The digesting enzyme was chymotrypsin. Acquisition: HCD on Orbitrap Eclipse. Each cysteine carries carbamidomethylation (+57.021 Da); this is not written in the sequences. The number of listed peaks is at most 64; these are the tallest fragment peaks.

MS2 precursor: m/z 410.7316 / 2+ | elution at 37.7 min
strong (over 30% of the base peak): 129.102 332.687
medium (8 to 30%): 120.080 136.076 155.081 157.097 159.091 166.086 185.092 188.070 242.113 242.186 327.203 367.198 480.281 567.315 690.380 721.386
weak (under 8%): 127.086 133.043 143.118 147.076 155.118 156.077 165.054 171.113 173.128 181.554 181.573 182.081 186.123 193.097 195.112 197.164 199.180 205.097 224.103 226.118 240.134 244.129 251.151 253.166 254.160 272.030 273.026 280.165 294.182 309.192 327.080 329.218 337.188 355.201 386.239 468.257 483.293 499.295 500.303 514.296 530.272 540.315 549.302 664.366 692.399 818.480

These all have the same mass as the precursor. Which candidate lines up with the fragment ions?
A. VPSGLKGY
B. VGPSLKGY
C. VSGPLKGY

Candidate B: VGPSLKGY. b and y ions matched: 4 for A, 8 for B and 5 for C.

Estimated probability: 99%
Peak labels: 127.086 internal-GP-CO | 129.102 a2 | 136.076 imm(Y) | 155.081 internal-GP | 157.097 b2 | 182.081 y1 | 185.092 internal-PS | 186.123 internal-KG | 224.103 internal-GPS-H2O | 242.113 internal-GPS | 242.186 internal-LK | 329.218 internal-SLK | 332.687 y6++ | 355.201 internal-GPSL | 367.198 y3 | 386.239 internal-SLKG | 480.281 y4 | 483.293 internal-PSLKG | 549.302 y5-H2O | 567.315 y5 | 664.366 y6 | 721.386 y7